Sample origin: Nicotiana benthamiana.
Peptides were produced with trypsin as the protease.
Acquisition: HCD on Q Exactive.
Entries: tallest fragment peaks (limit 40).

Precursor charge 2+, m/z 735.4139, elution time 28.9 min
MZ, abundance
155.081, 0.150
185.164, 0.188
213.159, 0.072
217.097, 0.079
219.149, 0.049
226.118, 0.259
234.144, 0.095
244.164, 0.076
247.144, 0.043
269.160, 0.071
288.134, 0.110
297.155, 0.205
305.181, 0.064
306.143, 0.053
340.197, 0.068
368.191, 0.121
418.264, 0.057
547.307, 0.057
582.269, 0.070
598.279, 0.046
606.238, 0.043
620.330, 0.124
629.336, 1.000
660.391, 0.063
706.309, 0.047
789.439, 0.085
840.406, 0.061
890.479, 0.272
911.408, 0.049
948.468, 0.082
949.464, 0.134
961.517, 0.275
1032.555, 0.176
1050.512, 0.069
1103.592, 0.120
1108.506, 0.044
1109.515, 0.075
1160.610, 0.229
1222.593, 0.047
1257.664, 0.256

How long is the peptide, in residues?
15 residues in total.

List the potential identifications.
IVPGAAATEIELASK (prob. 0.99)

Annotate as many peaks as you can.
629.336 is y13++ | 961.517 is y9+ | 890.479 is y8+ | 226.118 is int. PGA | 1257.664 is y13+ | 1160.610 is y12+ | 297.155 is int. PGAA | 185.164 is a2+ | 1032.555 is y10+ | 155.081 is int. PG | 620.330 is y13-H2O++ | 368.191 is int. PGAAA | 1103.592 is y11+ | 234.144 is y2+ | 789.439 is y7+ | 213.159 is b2+ | 305.181 is y3+ | 660.391 is y6+ | 547.307 is y5+ | 418.264 is y4+

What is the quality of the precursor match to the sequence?
The calculated m/z equals 735.4141; accordingly, the error equals -0.3 ppm.

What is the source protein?
CCT-theta (LOC104241930, A0A1U7XZX0, Nicotiana sylvestris), residues 406 to 420 (shared; other genes: 1).

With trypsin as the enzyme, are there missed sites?
None present.

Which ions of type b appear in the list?
b2.